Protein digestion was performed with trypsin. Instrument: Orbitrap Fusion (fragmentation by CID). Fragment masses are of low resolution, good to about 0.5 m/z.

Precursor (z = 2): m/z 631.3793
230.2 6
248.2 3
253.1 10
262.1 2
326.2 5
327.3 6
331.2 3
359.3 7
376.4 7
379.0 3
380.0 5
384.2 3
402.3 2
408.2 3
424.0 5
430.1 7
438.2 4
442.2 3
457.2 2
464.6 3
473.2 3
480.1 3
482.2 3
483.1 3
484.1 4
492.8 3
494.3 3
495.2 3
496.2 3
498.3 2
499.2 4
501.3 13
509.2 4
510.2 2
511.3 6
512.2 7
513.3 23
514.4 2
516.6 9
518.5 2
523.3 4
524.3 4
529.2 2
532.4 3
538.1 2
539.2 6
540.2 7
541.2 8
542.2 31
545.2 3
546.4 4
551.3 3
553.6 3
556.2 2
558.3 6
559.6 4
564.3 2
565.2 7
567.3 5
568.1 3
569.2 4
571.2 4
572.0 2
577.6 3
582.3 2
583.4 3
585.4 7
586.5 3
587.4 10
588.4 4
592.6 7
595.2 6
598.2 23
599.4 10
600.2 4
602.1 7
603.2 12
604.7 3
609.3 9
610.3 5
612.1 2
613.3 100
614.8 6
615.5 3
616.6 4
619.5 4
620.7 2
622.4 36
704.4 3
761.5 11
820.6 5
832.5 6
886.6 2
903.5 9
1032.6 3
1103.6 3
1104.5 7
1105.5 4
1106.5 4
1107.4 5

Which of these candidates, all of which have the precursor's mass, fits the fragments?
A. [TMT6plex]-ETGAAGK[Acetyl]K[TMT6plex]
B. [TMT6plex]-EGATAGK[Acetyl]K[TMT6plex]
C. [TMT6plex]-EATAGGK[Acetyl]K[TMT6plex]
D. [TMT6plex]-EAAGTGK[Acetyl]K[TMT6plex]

Chosen: D ([TMT6plex]-EAAGTGK[Acetyl]K[TMT6plex]).

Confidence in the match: confident
Explained peaks:
- 331.2: a1
- 376.4: y1
- 402.3: a2
- 473.2: a3
- 501.3: b3
- 546.4: y2
- 558.3: b4
- 603.2: y3
- 622.4: parent-H2O^2+
- 704.4: y4
- 761.5: y5
- 832.5: y6
- 903.5: y7